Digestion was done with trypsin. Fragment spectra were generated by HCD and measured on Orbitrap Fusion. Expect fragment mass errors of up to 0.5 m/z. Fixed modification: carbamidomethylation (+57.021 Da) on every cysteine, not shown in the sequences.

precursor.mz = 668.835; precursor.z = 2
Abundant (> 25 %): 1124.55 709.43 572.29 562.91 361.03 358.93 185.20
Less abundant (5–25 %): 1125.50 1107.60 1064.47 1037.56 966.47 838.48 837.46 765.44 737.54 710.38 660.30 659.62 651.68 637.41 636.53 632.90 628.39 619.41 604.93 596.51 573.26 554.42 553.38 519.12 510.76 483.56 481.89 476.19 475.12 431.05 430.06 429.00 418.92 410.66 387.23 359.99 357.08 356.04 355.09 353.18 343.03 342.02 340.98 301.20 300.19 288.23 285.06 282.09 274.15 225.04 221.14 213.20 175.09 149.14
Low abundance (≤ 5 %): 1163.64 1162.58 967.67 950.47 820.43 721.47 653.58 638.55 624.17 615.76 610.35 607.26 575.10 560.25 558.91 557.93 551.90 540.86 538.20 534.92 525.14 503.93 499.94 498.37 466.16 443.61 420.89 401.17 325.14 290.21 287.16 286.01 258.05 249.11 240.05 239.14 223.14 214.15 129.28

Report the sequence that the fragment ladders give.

The precursor appears at m/z 668.835 with charge 2+; its neutral mass is 1335.655 Da.

Starting from water plus a proton (19.018), the y series reads from the C-terminus:
y1 175.09: +156.07 = R
y2 290.21: +115.12 = D
y3 361.03: +70.82 = A
y4 475.12: +114.09 = N
y5 572.29: +97.17 = P
y6 709.43: +137.14 = H
y7 837.46: +128.03 = K/Q
y8 966.47: +129.01 = E
y9 1037.56: +71.09 = A
y10 1124.55: +86.99 = S
What is left from the last y ion to MH+: 212.11 = perhaps D + P, or L/I + V (order unknown)

b series (read from the N-terminus; start 1.007, a proton):
b2 213.20: +212.19 = perhaps D + P, or L/I + V (order unknown)
b3 300.19: +86.99 = S
b? 628.39: +328.20 = a gap, left open
b? 765.44: +137.05 = H
b? 1162.58: +397.14 = a gap, left open
Subtract the last b ion from the whole peptide (MH+, less water): 156.07 = R

Together the steps give (212.19 Da)SAE(K/Q)HPNADR, with each open stretch written as its mass.

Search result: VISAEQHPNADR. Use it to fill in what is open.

VI accounts for the 212.19 gap (calc. 212.152).
Its calculated mass is 1335.653 Da, and the precursor gives 1335.655.

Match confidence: firm, 99%
Peaks accounted for:
y1 175.09
y2 290.21
y3 361.03
y4 475.12
y5 572.29
y6 709.43
y7 837.46
y8 966.47
y9 1037.56
y10 1124.55
y10^2+ 562.91
y11^2+ 619.41
b2 213.20
b3 300.19
b6 628.39
b7 765.44
b11 1162.58
y7-17 820.43
y10-17 1107.60
b4-18 353.18
b6-18 610.35
a2 185.20
y4 13C 476.19
y5 13C 573.26
y6 13C 710.38
y7 13C 838.48
y10 13C 1125.50